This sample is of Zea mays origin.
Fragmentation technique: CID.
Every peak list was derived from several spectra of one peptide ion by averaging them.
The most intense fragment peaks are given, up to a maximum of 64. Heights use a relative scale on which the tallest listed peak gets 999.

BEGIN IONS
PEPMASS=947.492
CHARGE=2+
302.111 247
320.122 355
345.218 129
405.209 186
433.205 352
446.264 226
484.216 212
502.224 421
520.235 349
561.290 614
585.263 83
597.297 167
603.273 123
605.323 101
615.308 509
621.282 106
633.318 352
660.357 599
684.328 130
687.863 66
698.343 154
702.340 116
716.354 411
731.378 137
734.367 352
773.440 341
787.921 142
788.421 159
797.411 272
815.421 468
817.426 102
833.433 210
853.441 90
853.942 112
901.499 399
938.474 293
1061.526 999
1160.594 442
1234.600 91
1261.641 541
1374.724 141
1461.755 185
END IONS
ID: TSMISLTVC(cam)QIVDTAVR
Reliability: high
Competing matches: none
Calculated mass: 1892.9700 Da; Matched intensity: 87%; Cleavages seen: 13 of 16
Peak labels:
302.111 → b3-H2O
320.122 → b3
345.218 → y3
405.209 → a4
433.205 → b4
446.264 → y4
502.224 → b5-H2O
520.235 → b5
561.290 → y5
605.323 → a6
615.308 → b6-H2O
633.318 → b6
660.357 → y6
687.863 → y12++
716.354 → b7-H2O
731.378 → y13++
734.367 → b7
773.440 → y7
787.921 → y14++
788.421 → y14++ iso1
815.421 → b8-H2O
833.433 → b8
853.441 → y15++
853.942 → y15++ iso1
901.499 → y8
938.474 → precursor-H2O++
1061.526 → y9
1160.594 → y10
1234.600 → b11
1261.641 → y11
1374.724 → y12
1461.755 → y13